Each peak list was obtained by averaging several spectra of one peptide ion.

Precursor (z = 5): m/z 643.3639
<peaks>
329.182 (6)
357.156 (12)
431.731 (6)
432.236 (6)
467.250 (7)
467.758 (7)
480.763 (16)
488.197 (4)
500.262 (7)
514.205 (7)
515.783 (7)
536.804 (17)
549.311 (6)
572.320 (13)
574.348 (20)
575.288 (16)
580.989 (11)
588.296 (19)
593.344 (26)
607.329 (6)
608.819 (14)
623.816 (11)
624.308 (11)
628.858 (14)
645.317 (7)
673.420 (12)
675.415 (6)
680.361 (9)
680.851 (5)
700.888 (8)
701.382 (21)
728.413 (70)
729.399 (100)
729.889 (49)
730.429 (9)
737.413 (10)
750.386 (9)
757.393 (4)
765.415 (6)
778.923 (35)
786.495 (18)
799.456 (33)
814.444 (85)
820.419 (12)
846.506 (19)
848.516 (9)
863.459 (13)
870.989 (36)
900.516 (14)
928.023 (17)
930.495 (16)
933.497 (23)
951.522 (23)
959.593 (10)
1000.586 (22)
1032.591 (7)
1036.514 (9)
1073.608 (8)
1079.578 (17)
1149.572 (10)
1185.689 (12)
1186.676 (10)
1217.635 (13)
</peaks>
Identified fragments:
- 588.30: y5
- 701.38: y6
- 951.52: y8
- 1079.58: y9
- 608.82: y10²⁺
- 700.89: y12²⁺
- 729.40: y13²⁺
- 778.92: y14²⁺
- 814.44: y15²⁺
- 870.99: y16²⁺
- 580.99: y16³⁺
- 1032.59: y19²⁺
- 900.52: y25³⁺
- 514.21: b5
- 1149.57: b11
- 575.29: b11²⁺
- 623.82: b12²⁺
- 680.36: b13²⁺
- 467.76: y8-NH3²⁺
- 933.50: b19-H2O²⁺
- 624.31: b12²⁺ isotope
- 680.85: b13²⁺ isotope
- 729.89: y13²⁺ isotope
Plausible peptides:
1. SEAPEPTRPAIPILLAVGAIHQHLIQN[Deamidated]GLR (90%)
2. SEAPEPTRPAIPILLAVGAIHQHLIQ[Deamidated]NGLR (10%)
Modifications: deamidation on N27

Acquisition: Organism of origin: Zea mays. The peptide ions were fragmented by CID.